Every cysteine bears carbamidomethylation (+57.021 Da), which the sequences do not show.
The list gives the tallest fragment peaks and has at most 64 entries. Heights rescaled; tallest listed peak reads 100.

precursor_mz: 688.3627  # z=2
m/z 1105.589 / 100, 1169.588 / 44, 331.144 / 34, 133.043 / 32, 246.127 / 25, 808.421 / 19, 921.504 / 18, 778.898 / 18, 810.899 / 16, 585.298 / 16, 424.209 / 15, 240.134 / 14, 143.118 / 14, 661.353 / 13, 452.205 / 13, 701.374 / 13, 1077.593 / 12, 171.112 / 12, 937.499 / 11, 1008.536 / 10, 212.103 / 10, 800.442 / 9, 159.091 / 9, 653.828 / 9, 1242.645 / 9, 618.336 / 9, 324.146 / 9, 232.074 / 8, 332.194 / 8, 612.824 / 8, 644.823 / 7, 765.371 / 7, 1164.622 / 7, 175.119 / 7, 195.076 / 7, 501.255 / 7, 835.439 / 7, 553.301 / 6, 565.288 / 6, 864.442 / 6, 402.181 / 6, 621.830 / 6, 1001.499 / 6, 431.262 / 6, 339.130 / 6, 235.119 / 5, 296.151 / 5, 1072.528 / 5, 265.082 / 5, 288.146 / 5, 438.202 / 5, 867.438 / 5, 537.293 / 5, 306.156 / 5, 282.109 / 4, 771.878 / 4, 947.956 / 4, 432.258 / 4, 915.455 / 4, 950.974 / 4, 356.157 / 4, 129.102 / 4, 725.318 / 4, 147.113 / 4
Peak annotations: 129.102 [y1-H2O], 147.113 [y1], 195.076 [b2-NH3], 212.103 [b2], 282.109 [b3-NH3], 332.194 [y3], 339.130 [b4-NH3], 356.157 [b4], 431.262 [y4], 438.202 [b5-NH3], 661.353 [y6], 808.421 [y7], 921.504 [y8], 1077.593 [y10], 1164.622 [y11]
Candidates, best first:
#1 NPSGVLFTEVNAK (prob. 99%)
PTMs: none; Molecular formula: C61H98N16O20; Calculated mass: 1374.7143 Da; Mass error: -2.5 ppm; Explained intensity: 18%; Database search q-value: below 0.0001; Source protein: Large ribosomal subunit protein mL57 (MRPL15, P36523); Location: 51-63; Organism: Saccharomyces cerevisiae; Precursor neutral mass: 1374.711 Da; Stretches of unproven order: N1-P2, T8-E9, N11-A12

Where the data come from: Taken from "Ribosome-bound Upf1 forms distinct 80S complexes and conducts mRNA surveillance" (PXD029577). The sample derives from Saccharomyces cerevisiae. The sample: method: Orbitrap Fusion Lumos, C-terminal FLAG tag dataset. The digesting enzyme was trypsin.